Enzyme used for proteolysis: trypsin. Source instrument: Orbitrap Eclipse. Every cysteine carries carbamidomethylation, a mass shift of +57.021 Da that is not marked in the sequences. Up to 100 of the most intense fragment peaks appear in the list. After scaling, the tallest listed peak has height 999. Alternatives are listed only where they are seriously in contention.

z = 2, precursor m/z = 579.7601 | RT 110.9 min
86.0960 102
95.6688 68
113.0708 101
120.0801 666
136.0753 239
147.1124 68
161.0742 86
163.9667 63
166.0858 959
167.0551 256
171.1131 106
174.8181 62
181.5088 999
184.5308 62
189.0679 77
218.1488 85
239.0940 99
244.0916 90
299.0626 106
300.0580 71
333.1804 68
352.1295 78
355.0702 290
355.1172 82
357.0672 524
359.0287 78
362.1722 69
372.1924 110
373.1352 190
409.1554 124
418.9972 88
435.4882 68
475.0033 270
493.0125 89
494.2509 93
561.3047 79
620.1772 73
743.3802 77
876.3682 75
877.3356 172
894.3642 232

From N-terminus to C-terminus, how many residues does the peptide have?
Length: 10 residues.

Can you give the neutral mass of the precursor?
It is 1157.506 Da, since (m/z − 1.00728) × 2 gives that value.

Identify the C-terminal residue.
That is phenylalanine (F).

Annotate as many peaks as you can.
166.0858 = y1 +F, 189.0679 = b2 +GM, 352.1295 = b3 +Y, 409.1554 = b4 +G, 894.3642 = b8, 876.3682 = b8-18, 877.3356 = b8-17, 161.0742 = a2, 373.1352 = internal-ENE, 86.0960 = immonium L/I, 120.0801 = immonium F, 136.0753 = immonium Y

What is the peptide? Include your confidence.
1. GMYGIENEVF - 0.99

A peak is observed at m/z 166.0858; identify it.
At m/z 166.0858 the ion is y1, which denotes the last residue (F), charge 1+.

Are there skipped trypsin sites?
None were missed.